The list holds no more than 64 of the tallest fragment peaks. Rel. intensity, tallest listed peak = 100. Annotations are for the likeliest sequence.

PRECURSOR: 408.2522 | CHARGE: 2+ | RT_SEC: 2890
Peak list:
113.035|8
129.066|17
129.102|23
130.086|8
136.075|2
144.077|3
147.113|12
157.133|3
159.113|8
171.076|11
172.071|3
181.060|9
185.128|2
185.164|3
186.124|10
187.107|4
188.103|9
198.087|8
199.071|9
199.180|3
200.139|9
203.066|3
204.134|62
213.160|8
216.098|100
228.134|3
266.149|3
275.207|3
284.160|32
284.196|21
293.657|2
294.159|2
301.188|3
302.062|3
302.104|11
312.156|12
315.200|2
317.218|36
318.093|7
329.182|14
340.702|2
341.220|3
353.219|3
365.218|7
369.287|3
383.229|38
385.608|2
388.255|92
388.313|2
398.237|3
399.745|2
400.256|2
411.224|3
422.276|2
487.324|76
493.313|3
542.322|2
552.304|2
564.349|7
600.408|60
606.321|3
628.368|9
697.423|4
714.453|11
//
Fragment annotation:
129.102 y1-H2O
130.086 y1-NH3
147.113 y1
157.133 int. AI-CO
185.128 int. AI
185.164 int. IV-CO
186.124 y2-H2O
187.107 y2-NH3
188.103 a2
198.087 b2-H2O
199.071 b2-NH3
200.139 int. NI-CO
204.134 y2
213.160 int. IV
216.098 b2
228.134 int. NI
284.196 int. IVA
301.188 a3
312.156 b3-NH3
317.218 y3
329.182 b3
341.220 int. VAIG
388.255 y4
398.237 int. NIVA
411.224 b4-NH3
487.324 y5
600.408 y6
697.423 y7-NH3
714.453 y7
Top candidate: TNIVAIGK - 99%
Theoretical neutral mass: 814.4913 Da; Precursor mass error: -1.7 ppm; Share of listed intensity explained: 73%; Source protein: Lipoprotein (BSQ49_03685, A0A3S6QN38); Organism: Liquorilactobacillus hordei; Precursor neutral mass: 814.490 Da; Order not fixed by the main ion series: none

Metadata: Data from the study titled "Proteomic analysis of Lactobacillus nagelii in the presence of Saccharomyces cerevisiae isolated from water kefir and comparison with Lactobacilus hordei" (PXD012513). Experimental condition: organism: Liquorilactobacillus hordei; strain: TMW 1.1822; material: whole culture cells; treatment: none (single culture); time: 10 hour; medium: water kefir medium. The sample was digested using trypsin. Measured on Q Exactive HF (HCD).